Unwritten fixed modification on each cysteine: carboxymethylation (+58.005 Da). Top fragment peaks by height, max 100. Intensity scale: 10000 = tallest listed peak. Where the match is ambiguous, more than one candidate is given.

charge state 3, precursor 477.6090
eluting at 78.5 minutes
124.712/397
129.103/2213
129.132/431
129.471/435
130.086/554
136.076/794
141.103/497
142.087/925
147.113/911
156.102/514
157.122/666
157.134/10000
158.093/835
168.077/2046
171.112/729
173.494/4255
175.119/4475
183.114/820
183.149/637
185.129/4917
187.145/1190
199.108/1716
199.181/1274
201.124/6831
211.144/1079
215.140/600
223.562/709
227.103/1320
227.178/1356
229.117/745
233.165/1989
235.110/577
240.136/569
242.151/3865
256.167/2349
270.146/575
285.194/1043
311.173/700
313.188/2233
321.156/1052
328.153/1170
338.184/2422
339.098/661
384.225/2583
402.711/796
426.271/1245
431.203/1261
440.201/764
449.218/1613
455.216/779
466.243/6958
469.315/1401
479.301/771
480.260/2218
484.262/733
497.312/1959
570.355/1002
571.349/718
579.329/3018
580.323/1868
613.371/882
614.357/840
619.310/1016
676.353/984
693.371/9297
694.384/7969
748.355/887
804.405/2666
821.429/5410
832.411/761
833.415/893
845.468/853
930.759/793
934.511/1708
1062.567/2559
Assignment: ALALGALQNIQYR - 99%
Molecular formula: C64H107N19O18; Calculated monoisotopic mass: 1429.8041 Da; Mass error: +0.7 ppm; Matched intensity: 53%; Bond coverage: 11 of 12; Taxon: Sus scrofa; Residues the ladder does not order: A1-L2
Matched peaks:
- 136.076: imm(Y)
- 157.134: a2
- 158.093: y1-17
- 171.112: internal LG
- 175.119: y1
- 185.129: b2
- 242.151: internal LQ
- 256.167: b3
- 313.188: internal ALQ
- 321.156: y2-17
- 338.184: y2
- 402.711: y6-17^2+
- 426.271: b5
- 449.218: y3-17
- 466.243: y3
- 469.315: a6
- 479.301: b6-18
- 497.312: b6
- 579.329: y4
- 676.353: y5-17
- 693.371: y5
- 804.405: y6-17
- 821.429: y6
- 934.511: y7
- 1062.567: y9

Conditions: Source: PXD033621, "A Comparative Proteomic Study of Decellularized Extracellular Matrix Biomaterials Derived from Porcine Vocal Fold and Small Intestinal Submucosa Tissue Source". This one is from Sus scrofa. The sample: material: vocal fold; treatment: decellularized. Proteolytic enzyme: trypsin. Instrument of acquisition: Orbitrap Fusion.